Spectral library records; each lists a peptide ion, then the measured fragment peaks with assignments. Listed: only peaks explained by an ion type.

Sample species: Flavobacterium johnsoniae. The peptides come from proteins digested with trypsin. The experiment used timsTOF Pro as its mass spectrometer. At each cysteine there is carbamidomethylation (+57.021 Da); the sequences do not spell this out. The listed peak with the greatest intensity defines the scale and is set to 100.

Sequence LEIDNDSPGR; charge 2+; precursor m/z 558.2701
215.14 2 a2
243.14 12 b2
416.23 28 y4
513.25 10 y5-H2O
531.25 21 y5
549.76 12 prec-NH3++
645.29 15 y6
742.31 3 y7-H2O
760.32 100 y7
856.39 5 y8-NH3
873.41 77 y8
984.44 11 y9-H2O
1002.45 15 y9
Probability: 99%

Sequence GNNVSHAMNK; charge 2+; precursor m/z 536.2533
209.10 7 internal-HA
286.11 11 b3
392.19 8 y3
427.18 6 internal-SHAM
455.20 6 b5-NH3
463.23 10 y4
472.22 7 b5
527.75 29 prec-NH3++
592.25 7 b6-NH3
600.28 23 y5
609.27 21 b6
662.29 7 b7-H2O
663.28 7 b7-NH3
680.31 8 b7
687.32 100 y6
769.36 9 y7-NH3
786.39 6 y7
811.35 7 b8
900.45 12 y8
Probability: 99%

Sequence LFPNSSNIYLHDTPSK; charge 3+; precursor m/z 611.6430
233.16 6 a2
299.14 2 internal-PNS
331.20 2 y3
432.25 2 y4
547.27 7 y5
585.30 2 y10-H2O++
684.33 7 y6
729.85 2 y13-NH3++
738.36 3 y13++
738.86 5 y13++ isotope
743.35 2 b13-NH3++
780.40 3 y7-NH3
797.41 5 y7
960.47 13 y8
1361.67 3 y12
1555.75 10 y14-NH3
1572.77 100 y14
1719.86 5 y15
Probability: 99%

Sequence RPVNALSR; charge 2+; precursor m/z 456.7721
245.13 2 y2-NH3
375.23 2 y3
446.28 2 y4
467.28 2 b4
510.31 3 a5
521.28 3 b5-NH3
538.31 7 b5
542.30 2 y5-H2O
543.28 1 y5-NH3
560.31 5 y5
634.37 1 b6-NH3
651.39 10 b6
710.43 2 a7
720.42 2 b7-H2O
721.40 2 b7-NH3
738.42 8 b7
756.44 7 y7
912.54 100 prec
Probability: 99%